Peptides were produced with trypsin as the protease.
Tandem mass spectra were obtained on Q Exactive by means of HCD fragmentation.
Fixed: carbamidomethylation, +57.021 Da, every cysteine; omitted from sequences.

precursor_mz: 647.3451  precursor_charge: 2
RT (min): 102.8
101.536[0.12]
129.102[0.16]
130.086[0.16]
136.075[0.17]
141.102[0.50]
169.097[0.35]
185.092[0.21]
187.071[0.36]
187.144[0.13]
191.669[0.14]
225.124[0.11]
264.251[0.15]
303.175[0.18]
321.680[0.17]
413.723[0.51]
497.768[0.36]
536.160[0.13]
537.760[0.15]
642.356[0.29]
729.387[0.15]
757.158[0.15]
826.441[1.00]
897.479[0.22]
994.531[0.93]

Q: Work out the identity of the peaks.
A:
| m/z | ion |
|---|---|
| 141.10 | PA-28 internal |
| 169.10 | PA internal |
| 185.09 | PS internal |
| 187.07 | b2 |
| 303.18 | y2 |
| 413.72 | y7^2+ |
| 497.77 | y9^2+ |
| 642.36 | y5 |
| 729.39 | y6 |
| 826.44 | y7 |
| 897.48 | y8 |
| 994.53 | y9 |

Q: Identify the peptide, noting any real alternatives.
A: EGIPAPSPIEQR
Est. probability: 0.99
Not ruled out: none in contention